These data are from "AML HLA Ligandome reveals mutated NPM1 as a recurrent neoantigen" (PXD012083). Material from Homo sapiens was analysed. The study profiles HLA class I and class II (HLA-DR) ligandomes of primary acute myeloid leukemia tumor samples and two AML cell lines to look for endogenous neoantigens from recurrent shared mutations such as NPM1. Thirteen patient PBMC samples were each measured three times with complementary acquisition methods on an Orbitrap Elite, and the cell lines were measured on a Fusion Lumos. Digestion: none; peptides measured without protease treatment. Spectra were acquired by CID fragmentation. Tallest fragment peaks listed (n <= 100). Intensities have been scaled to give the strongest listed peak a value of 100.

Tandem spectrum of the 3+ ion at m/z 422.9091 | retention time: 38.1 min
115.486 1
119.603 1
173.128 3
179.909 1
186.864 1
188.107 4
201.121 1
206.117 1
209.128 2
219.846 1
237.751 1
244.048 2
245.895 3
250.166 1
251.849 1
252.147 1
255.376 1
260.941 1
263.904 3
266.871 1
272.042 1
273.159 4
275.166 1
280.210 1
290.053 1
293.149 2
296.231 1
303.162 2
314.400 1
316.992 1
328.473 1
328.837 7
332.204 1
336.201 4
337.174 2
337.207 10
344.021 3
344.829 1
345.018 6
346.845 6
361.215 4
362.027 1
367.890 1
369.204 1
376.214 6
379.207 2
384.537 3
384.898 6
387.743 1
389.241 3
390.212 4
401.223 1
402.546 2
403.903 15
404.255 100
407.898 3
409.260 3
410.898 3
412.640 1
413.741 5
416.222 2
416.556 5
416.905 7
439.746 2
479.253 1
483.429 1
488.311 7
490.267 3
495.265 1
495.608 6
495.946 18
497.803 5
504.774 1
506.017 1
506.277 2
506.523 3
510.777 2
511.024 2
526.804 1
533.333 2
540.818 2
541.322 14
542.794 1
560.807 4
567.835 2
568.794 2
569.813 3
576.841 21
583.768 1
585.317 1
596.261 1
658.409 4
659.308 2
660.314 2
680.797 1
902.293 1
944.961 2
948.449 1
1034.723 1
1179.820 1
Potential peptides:
* GGASHAKGIVLEK (secure, 99%)
Modifications: none; Formula: C55H95N17O17; Cleavages seen: 8 of 12; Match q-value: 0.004; Source protein: Small ribosomal subunit protein uS12 (RPS23, P62266); Precursor neutral mass: 1265.705 Da; Residues the ladder does not order: H5-K7, G8-I9, L11-E12
Peaks accounted for: {"361.215": "y(10)(3+)", "384.898": "y(11)(3+)", "389.241": "y(3)", "390.212": "b(9)(2+)", "403.903": "y(12)(3+)", "416.905": "prec-H2O(3+)", "439.746": "b(10)(2+)", "488.311": "y(4)", "497.803": "y(9)(2+)", "541.322": "y(10)(2+)", "560.807": "b(12)(2+)", "567.835": "y(11)-H2O(2+)", "576.841": "y(11)(2+)", "658.409": "y(6)"}